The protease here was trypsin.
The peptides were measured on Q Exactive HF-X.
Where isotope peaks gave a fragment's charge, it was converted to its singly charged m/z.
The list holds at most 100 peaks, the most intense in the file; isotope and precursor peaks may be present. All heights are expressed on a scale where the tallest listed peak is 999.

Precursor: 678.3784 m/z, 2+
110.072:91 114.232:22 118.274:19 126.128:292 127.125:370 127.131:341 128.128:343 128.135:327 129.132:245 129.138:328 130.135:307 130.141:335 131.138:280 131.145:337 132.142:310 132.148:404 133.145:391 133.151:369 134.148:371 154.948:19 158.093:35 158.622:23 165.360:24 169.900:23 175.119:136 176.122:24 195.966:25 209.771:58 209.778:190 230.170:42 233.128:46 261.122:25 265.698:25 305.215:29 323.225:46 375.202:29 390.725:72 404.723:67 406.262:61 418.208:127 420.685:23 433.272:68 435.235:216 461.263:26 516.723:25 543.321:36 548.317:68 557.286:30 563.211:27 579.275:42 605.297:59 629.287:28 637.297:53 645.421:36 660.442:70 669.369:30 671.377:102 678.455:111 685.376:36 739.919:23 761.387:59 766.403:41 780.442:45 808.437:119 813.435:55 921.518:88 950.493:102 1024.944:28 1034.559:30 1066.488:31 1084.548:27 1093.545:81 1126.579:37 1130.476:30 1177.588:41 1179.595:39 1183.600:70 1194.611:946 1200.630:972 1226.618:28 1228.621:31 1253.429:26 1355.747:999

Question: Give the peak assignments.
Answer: 110.072 (imm H); 126.128 (reporter); 127.125 (reporter); 127.131 (reporter); 128.128 (reporter); 128.135 (reporter); 129.132 (reporter); 129.138 (reporter); 130.135 (reporter); 130.141 (reporter); 131.138 (reporter); 131.145 (reporter); 132.142 (reporter); 132.148 (reporter); 133.145 (reporter); 133.151 (reporter); 134.148 (reporter); 158.093 (y1-NH3); 175.119 (y1); 176.122 (y1 iso1); 305.215 (tag ion); 404.723 (b4++); 406.262 (b1); 418.208 (y3-NH3); 435.235 (y3); 461.263 (b5++); 543.321 (b2); 548.317 (y4); 669.369 (prec-H2O++); 671.377 (b3); 685.376 (y5); 780.442 (a4); 808.437 (b4); 813.435 (y6); 921.518 (b5); 950.493 (y7); 1355.747 (prec)

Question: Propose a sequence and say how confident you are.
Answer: {"[TMTpro]-THQHIPYR": "firm, 99%"}

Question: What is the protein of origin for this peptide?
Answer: non-specific serine/threonine protein kinase (CSNK1D, A0A9F2QW80), residues 161 to 168; number of other genes with the same peptide: 1.